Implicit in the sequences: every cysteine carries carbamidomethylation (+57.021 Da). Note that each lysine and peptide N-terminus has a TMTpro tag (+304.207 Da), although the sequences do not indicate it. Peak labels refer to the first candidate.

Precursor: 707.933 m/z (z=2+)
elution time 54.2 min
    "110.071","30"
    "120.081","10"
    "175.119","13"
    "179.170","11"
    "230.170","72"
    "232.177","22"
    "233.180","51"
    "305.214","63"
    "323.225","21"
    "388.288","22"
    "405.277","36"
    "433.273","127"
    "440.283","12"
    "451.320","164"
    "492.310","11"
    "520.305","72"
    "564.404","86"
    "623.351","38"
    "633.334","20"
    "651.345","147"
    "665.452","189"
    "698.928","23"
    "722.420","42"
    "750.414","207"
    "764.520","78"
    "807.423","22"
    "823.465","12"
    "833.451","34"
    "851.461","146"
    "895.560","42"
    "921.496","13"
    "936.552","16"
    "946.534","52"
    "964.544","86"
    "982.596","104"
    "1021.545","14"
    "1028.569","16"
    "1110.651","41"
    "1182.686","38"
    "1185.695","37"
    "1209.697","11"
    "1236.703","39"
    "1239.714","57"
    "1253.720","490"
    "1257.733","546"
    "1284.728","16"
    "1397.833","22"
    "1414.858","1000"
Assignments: y1 +K = 451.320; y2 +L = 564.404; y3 +T = 665.452; y4 +V = 764.520; y5 +M = 895.560; y6 +S = 982.596; b1 +Q = 433.273; b2 +S = 520.305; b3 +M = 651.345; b4 +V = 750.414; b5 +T = 851.461; b6 +L = 964.544; b3-H2O = 633.334; b5-H2O = 833.451; b6-H2O = 946.534; a1 = 405.277; a2 = 492.310; a3 = 623.351; a4 = 722.420; a5 = 823.465; a6 = 936.552; p-H2O++ = 698.928; p = 1414.858; whole tag = 305.214
Best match: QSMVTLK (prob. 0.99)
Modifications: only the fixed ones; Bond coverage: 6 of 6; Protein match: Deubiquitinating protein VCPIP1 (Vcpip1, Q8CF97); Residues: 785-791; Neutral mass: 1413.851 Da; Order taken from the database: none

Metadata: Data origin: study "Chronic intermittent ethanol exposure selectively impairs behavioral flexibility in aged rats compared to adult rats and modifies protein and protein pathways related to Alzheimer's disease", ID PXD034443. The sample is from Rattus norvegicus. Sample conditions: material: hippocampus; time: aged (70 weeks old at start); tmt mix: ethanol gavage and water gavage rats; fraction: 13. The protein sample was treated with trypsin for digestion. Instrument of acquisition: Q Exactive HF.